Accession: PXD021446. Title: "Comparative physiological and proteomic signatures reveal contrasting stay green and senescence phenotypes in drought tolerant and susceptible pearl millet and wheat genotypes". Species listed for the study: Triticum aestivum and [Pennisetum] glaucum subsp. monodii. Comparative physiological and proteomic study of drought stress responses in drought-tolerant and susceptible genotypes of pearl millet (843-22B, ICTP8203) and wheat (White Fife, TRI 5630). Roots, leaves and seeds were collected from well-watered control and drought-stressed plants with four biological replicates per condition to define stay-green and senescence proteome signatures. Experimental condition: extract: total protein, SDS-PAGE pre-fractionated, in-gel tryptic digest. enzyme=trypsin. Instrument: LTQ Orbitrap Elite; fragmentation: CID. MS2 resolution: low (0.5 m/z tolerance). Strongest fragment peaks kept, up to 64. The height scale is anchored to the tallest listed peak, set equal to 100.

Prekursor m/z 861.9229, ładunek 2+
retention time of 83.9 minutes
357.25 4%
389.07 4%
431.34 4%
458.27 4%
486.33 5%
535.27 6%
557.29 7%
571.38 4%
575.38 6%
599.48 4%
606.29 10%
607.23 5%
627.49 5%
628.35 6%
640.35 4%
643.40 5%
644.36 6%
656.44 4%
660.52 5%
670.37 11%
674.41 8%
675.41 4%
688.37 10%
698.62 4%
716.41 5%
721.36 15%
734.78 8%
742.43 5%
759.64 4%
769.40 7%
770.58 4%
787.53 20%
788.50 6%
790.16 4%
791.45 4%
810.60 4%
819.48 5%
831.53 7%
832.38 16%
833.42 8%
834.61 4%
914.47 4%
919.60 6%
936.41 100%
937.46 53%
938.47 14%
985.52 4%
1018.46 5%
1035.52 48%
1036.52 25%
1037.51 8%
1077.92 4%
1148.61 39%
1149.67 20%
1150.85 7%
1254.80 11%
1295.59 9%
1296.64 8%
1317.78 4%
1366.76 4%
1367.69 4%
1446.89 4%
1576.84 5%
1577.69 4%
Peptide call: LGADAFLVSQDAEQMK - very high, 99%
Elemental formula: C74H119N19O26S
Share of listed intensity explained: 73%
Bond coverage: 10 of 15
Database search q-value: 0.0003
Neutral mass: 1721.831 Da
Residues whose order the peaks leave open: L1-D4, S9-Q10, Q14-M15
Ions assigned: y(4) 535.27, y(5) 606.29, y(6) 721.36, y(8) 936.41, y(9) 1035.52, y(10) 1148.61, y(11) 1295.59, y(12) 1366.76, b(4) 357.25, b(6) 575.38, b(7) 688.37, b(8) 787.53, b(13) 1317.78, b(15) 1576.84, y(7)-NH3 832.38, y(9)-NH3 1018.46, b(6)-H2O 557.29, b(7)-H2O 670.37, b(8)-H2O 769.40, b(10)-NH3 985.52, a(7) 660.52, y(5) M+1 607.23, b(8)-H2O M+1 770.58, b(8) M+1 788.50, y(7)-NH3 M+1 833.42, y(8) M+1 937.46, y(9) M+1 1036.52, y(10) M+1 1149.67, y(11) M+1 1296.64, y(12) M+1 1367.69, b(15) M+1 1577.69